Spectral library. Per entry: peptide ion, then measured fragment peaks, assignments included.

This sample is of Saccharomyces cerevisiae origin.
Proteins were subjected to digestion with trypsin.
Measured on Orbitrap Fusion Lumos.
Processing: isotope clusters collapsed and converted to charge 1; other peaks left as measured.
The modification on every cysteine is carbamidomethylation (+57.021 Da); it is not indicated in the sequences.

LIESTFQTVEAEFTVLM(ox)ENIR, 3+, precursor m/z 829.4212
199.181 53 a2
201.087 11 int EA
201.124 8 int TV
221.128 6 int TF-CO
227.175 24 b2
229.118 6 int VE
231.112 11 int TF-H2O
249.124 5 int TF
276.135 8 int FQ
288.203 7 y2
312.119 4 int EAE-H2O
330.129 7 int EAE
342.145 7
356.218 9 b3
361.430 5
396.207 8 y6++
402.247 11 y3
486.272 9
501.270 5
526.287 9 b5-H2O
531.289 20 y4
556.801 5
588.274 4
599.964 5
614.328 18 y5-CH4SO
673.354 8 b6-H2O
676.293 8
678.324 38 y5
691.368 6 b6
727.410 54 y6-CH4SO
775.365 6
791.409 100 y6
804.267 5
819.422 11 b7
821.438 5
826.480 32 y7-CH4SO
843.428 5
890.478 47 y7
902.464 15 b8-H2O
920.476 6 b8
927.527 38 y8-CH4SO
991.524 51 y8
1001.533 7 b9-H2O
1003.859 5
1004.144 5
1019.536 5 b9
1074.597 20 y9-CH4SO
1138.593 28 y9
1143.607 5
1148.581 12 b10
1201.606 5 b11-H2O
1203.635 10 y10-CH4SO
1219.624 6 b11
1267.635 12 y10
1274.677 6 y11-CH4SO
1330.657 6 b12-H2O
1338.673 10 y11
1363.737 5
1403.721 16 y12-CH4SO
1449.712 10 y12-H2O
1467.718 29 y12
1603.556 5
1632.522 6
1667.817 5 y14
Confidence in the match: 99%